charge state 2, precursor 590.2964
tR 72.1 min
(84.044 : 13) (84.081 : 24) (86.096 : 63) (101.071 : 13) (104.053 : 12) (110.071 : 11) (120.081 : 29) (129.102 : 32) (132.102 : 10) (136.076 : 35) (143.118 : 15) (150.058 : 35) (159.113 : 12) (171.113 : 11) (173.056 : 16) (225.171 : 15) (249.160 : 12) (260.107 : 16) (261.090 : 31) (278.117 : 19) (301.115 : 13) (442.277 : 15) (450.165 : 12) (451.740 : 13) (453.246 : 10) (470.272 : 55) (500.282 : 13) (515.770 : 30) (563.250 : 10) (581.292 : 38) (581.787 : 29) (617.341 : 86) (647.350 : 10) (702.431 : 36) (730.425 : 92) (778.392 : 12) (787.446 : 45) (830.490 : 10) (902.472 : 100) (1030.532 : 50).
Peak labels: y_1+ +M (150.058), y_2+ +Q (278.117), y_4+ +GD (450.165), y_5+ +L (563.250), b_4+ (470.272), b_5+ +F (617.341), b_6+ +L (730.425), b_7+ +G (787.446), b_8+ +D (902.472), b_8++ (451.740), b_9+ +Q (1030.532), b_9++ (515.770), y_2-H2O+ (260.107), y_2-NH3+ (261.090), b_4-NH3+ (453.246), a_4+ (442.277), a_6+ (702.431), precursor-H2O++ (581.292), precursor-NH3++ (581.787), int(LG-CO) (143.118), int(LG) (171.113), int(GD) (173.056), int(GDQ) (301.115), imm E-H2O (84.044), imm L/I (86.096), imm Q (101.071), imm M (104.053), imm F (120.081)
Rank 1: RLAEFLGDQM, probability 99%
Mods: none
Chemical formula: C51H82N14O16S
Calculated monoisotopic mass: 1178.5754 Da
Precursor mass error: +2.4 ppm
Intensity explained: 82%
Backbone bonds with an ion: 6 of 9
From protein: DNA polymerase epsilon catalytic subunit A (POLE, Q07864)
Location: 1059-1068
Organism: Homo sapiens
Neutral mass: 1178.578 Da
Stretches of unproven order: R1-E4

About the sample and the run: Sample origin: Homo sapiens. Sample conditions: run type: fraction series; strain: SK-N-MC expressing HLA-A*02:01; material: cells; health: Ewing sarcoma; treatment: interferon gamma; dose: 100 IU/mL; time: 24 h; extract: HLA class I peptides (bb7.2 immunoprecipitation); fraction: 4. No protease was added before measurement. Fragmentation by HCD; spectra measured on Orbitrap Fusion.